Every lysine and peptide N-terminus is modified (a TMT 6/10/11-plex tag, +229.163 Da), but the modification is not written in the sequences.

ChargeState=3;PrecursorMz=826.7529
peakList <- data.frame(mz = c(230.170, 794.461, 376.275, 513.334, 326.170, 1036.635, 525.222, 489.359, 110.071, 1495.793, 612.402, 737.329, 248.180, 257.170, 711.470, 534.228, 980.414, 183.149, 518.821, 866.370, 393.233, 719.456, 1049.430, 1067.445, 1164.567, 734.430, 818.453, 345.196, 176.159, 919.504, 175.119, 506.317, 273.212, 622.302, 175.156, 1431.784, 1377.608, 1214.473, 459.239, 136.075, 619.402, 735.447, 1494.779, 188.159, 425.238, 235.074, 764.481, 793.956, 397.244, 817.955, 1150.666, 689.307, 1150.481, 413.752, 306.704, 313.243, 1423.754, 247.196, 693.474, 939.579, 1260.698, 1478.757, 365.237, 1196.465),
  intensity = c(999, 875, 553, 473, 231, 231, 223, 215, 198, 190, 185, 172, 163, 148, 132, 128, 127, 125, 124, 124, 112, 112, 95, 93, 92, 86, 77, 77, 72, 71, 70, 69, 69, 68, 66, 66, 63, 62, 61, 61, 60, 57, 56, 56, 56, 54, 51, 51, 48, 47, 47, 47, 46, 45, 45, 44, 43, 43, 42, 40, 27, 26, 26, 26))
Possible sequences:
1) N[Deamidated]NYDENSM[Oxidation]LNPIDVVHK at M+1: 90%
Calculated monoisotopic mass: 2476.2310 Da
Explained intensity: 56%
Bonds covered: 16 of 16
Protein: DNA-directed RNA polymerase subunit (PF3D7_0318200, O77375)
Protein positions: 1308-1324
Identified fragments:
m/z 376.275: y1
m/z 513.334: y2
m/z 257.170: y2^2
m/z 612.402: y3
m/z 306.704: y3^2
m/z 711.470: y4
m/z 413.752: y5^2
m/z 939.579: y6
m/z 1036.635: y7
m/z 518.821: y7^2
m/z 1150.666: y8
m/z 345.196: b1
m/z 459.239: b2
m/z 622.302: b3
m/z 737.329: b4
m/z 866.370: b5
m/z 980.414: b6
m/z 1067.445: b7
m/z 1214.473: b8
m/z 1049.430: b7-H2O
m/z 1150.481: b8-CH4SO
m/z 1196.465: b8-H2O
m/z 1377.608: b10-CH4SO
m/z 326.170: int(PID)
m/z 425.238: int(PIDV)
m/z 110.071: Imm-H
m/z 136.075: Imm-Y
m/z 230.170: tag ion

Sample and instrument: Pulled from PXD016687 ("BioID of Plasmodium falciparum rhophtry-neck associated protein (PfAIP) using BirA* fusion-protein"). The specimen is from Plasmodium falciparum. The study characterises the rhoptry protein ARO and its interacting protein AIP in Plasmodium falciparum and their role in red blood cell invasion. Proximity biotinylation (DiQ-BioID) was used: parasites expressing PfAIP-2xFKBP-GFP and a mCherry-FRB-BirA* ligase were split into rapalog-treated and untreated cultures, biotinylated proteins were enriched and compared by TMT labelling. The sample: material: schizont-infected erythrocytes; genotype: PfAIP-2xFKBP-GFP with mCherry-FRB-BirA* ligase; extract: streptavidin enrichment of biotinylated proteins; method: TMT labelling, nanoLC-MS/MS Q Exactive Plus, positive DDA; mixed samples: rapalog-treated and untreated. Enzymatic digestion was performed using trypsin.